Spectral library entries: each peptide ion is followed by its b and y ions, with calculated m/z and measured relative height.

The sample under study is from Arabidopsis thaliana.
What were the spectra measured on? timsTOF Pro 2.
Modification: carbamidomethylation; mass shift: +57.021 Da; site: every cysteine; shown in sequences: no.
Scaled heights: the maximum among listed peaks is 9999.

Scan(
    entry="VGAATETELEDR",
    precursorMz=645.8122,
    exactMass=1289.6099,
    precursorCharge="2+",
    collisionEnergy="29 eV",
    mz_array=[228.134, 299.171, 400.219, 529.262, 532.273, 661.315, 762.363, 891.405, 992.453, 1063.490, 1191.549],
    intensity_array=[9999, 5620, 7060, 3791, 7123, 2287, 6601, 7841, 4836, 5488, 4641],
    label=["b(3)+", "b(4)+", "b(5)+", "b(6)+", "y(4)+", "y(5)+", "y(6)+", "y(7)+", "y(8)+", "y(9)+", "y(11)+"]
)

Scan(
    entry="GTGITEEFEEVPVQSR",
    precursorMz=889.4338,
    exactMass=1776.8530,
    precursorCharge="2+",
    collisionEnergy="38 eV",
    mz_array=[586.331, 685.399, 814.442, 943.484, 1090.553, 1192.537, 1449.686],
    intensity_array=[3064, 5766, 9999, 7655, 4956, 4685, 5585],
    label=["y(5)+", "y(6)+", "y(7)+", "y(8)+", "y(9)+", "b(11)+", "y(12)+"]
)

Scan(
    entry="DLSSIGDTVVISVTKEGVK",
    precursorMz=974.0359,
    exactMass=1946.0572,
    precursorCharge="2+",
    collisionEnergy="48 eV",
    mz_array=[432.245, 760.456, 847.488, 888.431, 960.572, 1059.641, 1431.805],
    intensity_array=[8334, 9999, 7084, 4167, 9584, 9247, 6498],
    label=["y(4)+", "y(7)+", "y(8)+", "b(9)+", "y(9)+", "y(10)+", "y(14)+"]
)

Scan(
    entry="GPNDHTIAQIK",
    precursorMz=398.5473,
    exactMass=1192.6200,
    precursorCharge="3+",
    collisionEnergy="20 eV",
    mz_array=[403.693, 405.745, 459.293, 520.280, 521.210, 568.807, 572.377, 673.424],
    intensity_array=[9999, 9296, 6952, 7343, 5937, 9374, 8671, 5546],
    label=["b(8)++", "y(7)++", "y(4)+", "y(9)++", "b(5)+", "y(10)++", "y(5)+", "y(6)+"]
)